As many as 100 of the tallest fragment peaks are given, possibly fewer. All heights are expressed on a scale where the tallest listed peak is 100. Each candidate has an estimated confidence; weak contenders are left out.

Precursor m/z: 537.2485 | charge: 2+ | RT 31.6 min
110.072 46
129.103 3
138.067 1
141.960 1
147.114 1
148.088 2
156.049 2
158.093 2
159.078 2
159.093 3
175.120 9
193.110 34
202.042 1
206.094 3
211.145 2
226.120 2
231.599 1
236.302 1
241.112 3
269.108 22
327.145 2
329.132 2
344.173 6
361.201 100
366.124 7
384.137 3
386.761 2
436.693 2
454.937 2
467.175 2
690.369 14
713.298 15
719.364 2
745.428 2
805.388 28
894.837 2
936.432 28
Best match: HMDTIDWR (confidence 99%)
Modifications: none
Elemental formula: C46H68N14O14S
Calculated mass: 1072.4760 Da
Mass error: +6.0 ppm
Backbone bonds with an ion: 5 of 7
Species: Homo sapiens
Peak annotations:
* 110.072 = immonium H
* 158.093 = y1-NH3
* 159.093 = immonium W
* 175.120 = y1
* 241.112 = a2
* 269.108 = b2
* 344.173 = y2-NH3
* 361.201 = y2
* 366.124 = b3-H2O
* 384.137 = b3
* 467.175 = b4-H2O
* 690.369 = y5
* 713.298 = b6
* 805.388 = y6
* 936.432 = y7

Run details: The sample was sourced from Homo sapiens. Frag. method: HCD.